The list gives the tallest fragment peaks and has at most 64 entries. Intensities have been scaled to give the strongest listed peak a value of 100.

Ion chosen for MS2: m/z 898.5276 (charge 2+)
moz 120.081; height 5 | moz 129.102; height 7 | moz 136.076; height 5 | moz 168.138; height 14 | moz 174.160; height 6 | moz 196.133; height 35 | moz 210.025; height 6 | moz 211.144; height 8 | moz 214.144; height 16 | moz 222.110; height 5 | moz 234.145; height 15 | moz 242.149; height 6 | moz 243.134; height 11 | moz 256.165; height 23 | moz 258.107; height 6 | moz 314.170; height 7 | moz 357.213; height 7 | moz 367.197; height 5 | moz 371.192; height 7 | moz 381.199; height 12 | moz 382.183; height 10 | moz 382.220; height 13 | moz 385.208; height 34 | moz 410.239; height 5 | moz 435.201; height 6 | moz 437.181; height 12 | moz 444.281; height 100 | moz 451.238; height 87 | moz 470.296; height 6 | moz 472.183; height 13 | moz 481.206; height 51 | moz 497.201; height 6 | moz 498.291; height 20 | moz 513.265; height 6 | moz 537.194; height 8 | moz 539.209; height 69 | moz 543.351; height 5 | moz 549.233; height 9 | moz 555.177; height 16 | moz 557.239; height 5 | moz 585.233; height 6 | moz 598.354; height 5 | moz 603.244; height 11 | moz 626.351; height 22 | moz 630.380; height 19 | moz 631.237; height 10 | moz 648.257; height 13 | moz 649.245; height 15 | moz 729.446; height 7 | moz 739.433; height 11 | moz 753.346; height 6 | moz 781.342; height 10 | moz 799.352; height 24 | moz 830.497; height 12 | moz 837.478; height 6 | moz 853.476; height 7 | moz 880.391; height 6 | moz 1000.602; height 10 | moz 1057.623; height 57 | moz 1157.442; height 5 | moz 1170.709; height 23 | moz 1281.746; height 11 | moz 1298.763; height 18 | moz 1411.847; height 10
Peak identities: {"444.281": "y(4)", "1057.623": "y(11)", "385.208": "b(4)", "256.165": "b(3)", "1170.709": "y(12)", "626.351": "b(6)", "498.291": "b(5)", "630.380": "y(6)", "1298.763": "y(13)", "234.145": "y(2)", "830.497": "y(8)", "243.134": "int IE", "1281.746": "y(13)-NH3", "739.433": "b(7)", "1000.602": "y(10)", "1411.847": "y(14)", "211.144": "int PI", "357.213": "a(4)", "371.192": "int EIQ", "729.446": "y(7)", "853.476": "b(9)", "129.102": "y(1)-H2O", "314.170": "int AIE", "242.149": "int IQ", "470.296": "a(5)", "367.197": "b(4)-H2O", "543.351": "y(5)", "598.354": "a(6)"}
Ranking:
1) AAIEIQIGGLTVSVPISK	99%
Monoisotopic mass: 1795.0455 Da
Precursor error: -2.7 ppm
Matched intensity: 47%
Bonds covered: 13 of 17
Protein match: Aspartic endopeptidase (YPS7, Q5AH56)
Protein's organism: Candida albicans

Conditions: Material from Candida albicans was analysed. Biofilm EVs (20 µg protein) lysed in SDS with sonication, TCA precipitated, SP3 bead cleanup, DTT/IAA, Trypsin/Lys-C digestion; nanoLC (PepMap C18) coupled to Q Exactive, data-dependent MS/MS, Mascot search against Swiss-Prot Fungi. Experimental condition: strain: SC5314; material: biofilm-derived extracellular vesicles; medium: RPMI 1640 with HEPES; time: 48 h biofilm growth. Protease for the digest: trypsin. Mass spectrometer used: Q Exactive HF.